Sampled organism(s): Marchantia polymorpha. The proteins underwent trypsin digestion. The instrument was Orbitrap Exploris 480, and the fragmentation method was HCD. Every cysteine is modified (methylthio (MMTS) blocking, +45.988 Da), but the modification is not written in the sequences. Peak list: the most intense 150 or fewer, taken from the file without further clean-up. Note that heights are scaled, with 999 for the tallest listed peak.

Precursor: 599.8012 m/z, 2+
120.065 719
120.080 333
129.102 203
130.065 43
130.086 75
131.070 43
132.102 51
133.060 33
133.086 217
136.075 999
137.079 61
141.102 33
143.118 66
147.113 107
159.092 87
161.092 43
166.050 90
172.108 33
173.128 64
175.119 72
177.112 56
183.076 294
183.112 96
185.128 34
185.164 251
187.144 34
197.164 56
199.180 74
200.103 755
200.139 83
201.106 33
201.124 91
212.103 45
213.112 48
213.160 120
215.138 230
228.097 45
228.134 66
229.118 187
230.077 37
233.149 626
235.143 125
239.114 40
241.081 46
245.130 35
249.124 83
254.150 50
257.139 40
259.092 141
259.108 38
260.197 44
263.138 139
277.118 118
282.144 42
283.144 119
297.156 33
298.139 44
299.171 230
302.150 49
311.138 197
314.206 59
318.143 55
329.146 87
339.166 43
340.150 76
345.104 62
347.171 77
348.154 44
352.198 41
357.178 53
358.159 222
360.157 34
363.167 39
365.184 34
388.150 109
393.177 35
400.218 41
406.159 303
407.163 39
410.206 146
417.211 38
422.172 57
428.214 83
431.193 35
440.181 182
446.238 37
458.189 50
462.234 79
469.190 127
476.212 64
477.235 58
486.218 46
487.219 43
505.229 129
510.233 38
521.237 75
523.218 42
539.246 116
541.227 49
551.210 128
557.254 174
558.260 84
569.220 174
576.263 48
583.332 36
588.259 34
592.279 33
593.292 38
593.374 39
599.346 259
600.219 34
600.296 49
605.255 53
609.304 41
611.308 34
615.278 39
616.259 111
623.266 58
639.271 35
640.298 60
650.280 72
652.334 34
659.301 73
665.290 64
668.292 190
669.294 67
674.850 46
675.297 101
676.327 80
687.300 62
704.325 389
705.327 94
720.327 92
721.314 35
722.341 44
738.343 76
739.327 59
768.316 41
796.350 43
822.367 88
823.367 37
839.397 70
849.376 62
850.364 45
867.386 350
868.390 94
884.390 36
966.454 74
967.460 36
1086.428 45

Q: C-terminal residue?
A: T = threonine.

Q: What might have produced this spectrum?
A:
#1 AQVEEFYVIT, firm, 99%

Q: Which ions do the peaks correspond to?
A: 120.065: y1; 120.080: imm(F); 136.075: imm(Y); 137.079: imm(Y) isotope; 172.108: a2; 183.076: b2-17; 185.164: int(VI-28); 200.103: b2; 200.139: int(QV-28); 201.106: b2 isotope; 201.124: int(VE-28); 213.160: int(VI); 215.138: y2-18; 228.134: int(QV); 229.118: int(VE); 233.149: y2; 235.143: int(YV-28); 241.081: int(EE-18); 249.124: int(EF-28); 259.092: int(EE); 259.108: int(EF-18); 263.138: int(YV); 277.118: int(EF); 282.144: b3-17; 283.144: int(FY-28); 299.171: b3; 311.138: int(FY); 314.206: y3-18; 339.166: int(QVE-18); 340.150: int(VEE-18); 357.178: int(QVE); 358.159: int(VEE); 388.150: int(EEF-18); 400.218: a4; 406.159: int(EEF); 407.163: int(EEF) isotope; 410.206: b4-18; 422.172: int(EFY-18); 428.214: b4; 440.181: int(EFY); 486.218: int(QVEE); 505.229: int(VEEF); 539.246: b5-18; 557.254: b5; 558.260: b5 isotope; 569.220: int(EEFY); 676.327: a6; 687.300: b6-17; 704.325: b6; 705.327: b6 isotope; 839.397: a7; 849.376: b7-18; 850.364: b7-17; 867.386: b7; 868.390: b7 isotope; 966.454: b8; 967.460: b8 isotope